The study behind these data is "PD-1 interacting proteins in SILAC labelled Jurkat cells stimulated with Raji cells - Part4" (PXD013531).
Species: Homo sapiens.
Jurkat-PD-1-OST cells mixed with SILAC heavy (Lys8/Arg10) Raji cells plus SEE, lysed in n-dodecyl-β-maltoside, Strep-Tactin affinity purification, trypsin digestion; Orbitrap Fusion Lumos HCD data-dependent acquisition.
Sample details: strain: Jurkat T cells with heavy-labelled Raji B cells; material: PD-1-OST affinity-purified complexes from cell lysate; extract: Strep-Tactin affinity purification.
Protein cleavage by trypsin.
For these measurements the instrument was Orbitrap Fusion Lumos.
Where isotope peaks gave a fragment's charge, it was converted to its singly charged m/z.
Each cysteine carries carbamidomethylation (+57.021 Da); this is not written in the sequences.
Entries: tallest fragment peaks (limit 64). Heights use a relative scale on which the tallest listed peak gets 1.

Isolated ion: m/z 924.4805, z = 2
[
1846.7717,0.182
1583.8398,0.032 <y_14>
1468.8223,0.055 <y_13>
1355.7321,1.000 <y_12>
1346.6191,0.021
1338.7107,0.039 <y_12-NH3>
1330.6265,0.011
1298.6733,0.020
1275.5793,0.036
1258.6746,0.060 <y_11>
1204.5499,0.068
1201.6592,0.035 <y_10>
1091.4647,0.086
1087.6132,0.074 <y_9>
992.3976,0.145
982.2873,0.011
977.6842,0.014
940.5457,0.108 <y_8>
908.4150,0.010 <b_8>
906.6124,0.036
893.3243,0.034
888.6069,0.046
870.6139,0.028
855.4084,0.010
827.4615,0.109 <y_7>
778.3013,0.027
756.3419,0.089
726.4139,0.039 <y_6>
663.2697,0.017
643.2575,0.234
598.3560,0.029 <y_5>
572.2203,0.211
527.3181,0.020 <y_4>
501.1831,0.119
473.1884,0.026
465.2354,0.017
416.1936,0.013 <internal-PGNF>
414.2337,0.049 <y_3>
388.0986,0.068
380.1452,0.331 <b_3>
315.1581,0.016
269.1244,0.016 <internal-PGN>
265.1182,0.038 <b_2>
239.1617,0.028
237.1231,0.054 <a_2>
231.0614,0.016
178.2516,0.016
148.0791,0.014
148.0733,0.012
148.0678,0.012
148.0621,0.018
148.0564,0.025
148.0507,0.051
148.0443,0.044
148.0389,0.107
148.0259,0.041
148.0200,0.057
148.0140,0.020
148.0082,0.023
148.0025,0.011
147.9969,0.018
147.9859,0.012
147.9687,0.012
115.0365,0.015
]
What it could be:
  TYDLPGNFLTQALTQR(+10) (99%)
Mods: a heavy SILAC label on R16 | Calculated mass: 1846.9453 Da | Precursor error: +0.6 ppm | Matched intensity: 50% | Cleavages seen: 12 of 15 | Measured neutral mass: 1846.946 Da | Residues the ladder does not order: T1-Y2, T14-R16